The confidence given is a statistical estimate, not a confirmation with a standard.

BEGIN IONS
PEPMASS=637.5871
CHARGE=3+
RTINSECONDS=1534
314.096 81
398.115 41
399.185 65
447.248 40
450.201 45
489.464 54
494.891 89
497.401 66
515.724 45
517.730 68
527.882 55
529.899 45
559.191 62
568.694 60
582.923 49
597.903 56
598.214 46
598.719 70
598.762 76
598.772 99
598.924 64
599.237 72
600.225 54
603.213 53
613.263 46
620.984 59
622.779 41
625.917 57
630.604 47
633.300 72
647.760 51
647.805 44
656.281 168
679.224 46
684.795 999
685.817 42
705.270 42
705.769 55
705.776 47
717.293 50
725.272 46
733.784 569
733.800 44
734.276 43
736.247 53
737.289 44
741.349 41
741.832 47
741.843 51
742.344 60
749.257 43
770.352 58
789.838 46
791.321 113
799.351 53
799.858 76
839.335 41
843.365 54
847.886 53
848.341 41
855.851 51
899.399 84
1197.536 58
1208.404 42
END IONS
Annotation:
633.300  y5
770.352  y6
899.399  y7
450.201  y7(2+)
598.214  y9(2+)
647.760  y10(2+)
705.270  y11(2+)
733.784  y12(2+)
598.772  y10-H3PO4(2+)
656.281  y11-H3PO4(2+)
684.795  y12-H3PO4(2+)
725.272  y12-NH3(2+)
741.349  y13-H3PO4(2+)
839.335  y14-NH3(2+)
314.096  b3-H2O
599.237  b6-H2O
705.769  y11(2+) 13C
705.776  y11(2+) 13C
Candidate peptides: {"ESDLGDVS[Phospho]EEHGEWNK": 0.99}
PTMs: phosphorylation on S8; Molecular formula: C76H112N21O35P; Monoisotopic mass: 1909.7367 Da; Precursor error: +1.4 ppm; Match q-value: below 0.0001; Protein: Centrosomal protein of 97 kDa (CEP97, Q8IW35); Protein's organism: Homo sapiens; Precursor neutral mass: 1909.739 Da

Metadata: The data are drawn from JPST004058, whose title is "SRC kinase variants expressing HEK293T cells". The biological source of the sample is Homo sapiens. Conditions of this sample: strain: HEK293T; material: cell lysate; extract: TiO2 phosphopeptide enrichment. enzyme=trypsin.